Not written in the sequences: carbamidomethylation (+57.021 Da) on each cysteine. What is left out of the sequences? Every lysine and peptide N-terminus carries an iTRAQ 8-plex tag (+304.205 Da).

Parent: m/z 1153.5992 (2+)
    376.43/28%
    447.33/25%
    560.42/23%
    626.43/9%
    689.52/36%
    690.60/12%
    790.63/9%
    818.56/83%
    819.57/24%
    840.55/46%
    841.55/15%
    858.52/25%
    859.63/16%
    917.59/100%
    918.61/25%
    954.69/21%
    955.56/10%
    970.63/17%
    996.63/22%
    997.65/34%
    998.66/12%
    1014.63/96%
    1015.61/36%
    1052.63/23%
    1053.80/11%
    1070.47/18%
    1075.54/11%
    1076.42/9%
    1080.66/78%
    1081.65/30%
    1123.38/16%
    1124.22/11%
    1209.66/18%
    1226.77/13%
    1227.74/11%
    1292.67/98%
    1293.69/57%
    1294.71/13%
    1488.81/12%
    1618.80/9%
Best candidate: AALEEVYPDLTPEENRR
Reliability: confident, 99%
Monoisotopic mass: 2305.1857 Da
Precursor error: -0.8 ppm
Share of listed intensity explained: 73%
Cleavages seen: 8 of 16
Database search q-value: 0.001
Precursor neutral mass: 2305.184 Da
Stretches of unproven order: P8-D9, L10-R17
Fragment assignments:
* 1014.63 = y8
* 1226.77 = y10
* 1488.81 = y12
* 376.43 = b1
* 447.33 = b2
* 560.42 = b3
* 689.52 = b4
* 818.56 = b5
* 917.59 = b6
* 1080.66 = b7
* 1292.67 = b9
* 996.63 = y8-H2O
* 1209.66 = y10-NH3
* 1052.63 = a7
* 690.60 = b4 isotope
* 819.57 = b5 isotope
* 918.61 = b6 isotope
* 1015.61 = y8 isotope
* 1081.65 = b7 isotope
* 1227.74 = y10 isotope
* 1293.69 = b9 isotope

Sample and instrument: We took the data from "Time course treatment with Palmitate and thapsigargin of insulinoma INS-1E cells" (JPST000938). Source species: Rattus rattus. Sample details: material: INS-1E insulinoma cells; strain: INS-1E. The enzyme used for digestion was trypsin. Acquisition: CID on LTQ Orbitrap Velos. Expect fragment mass errors of up to 0.5 m/z.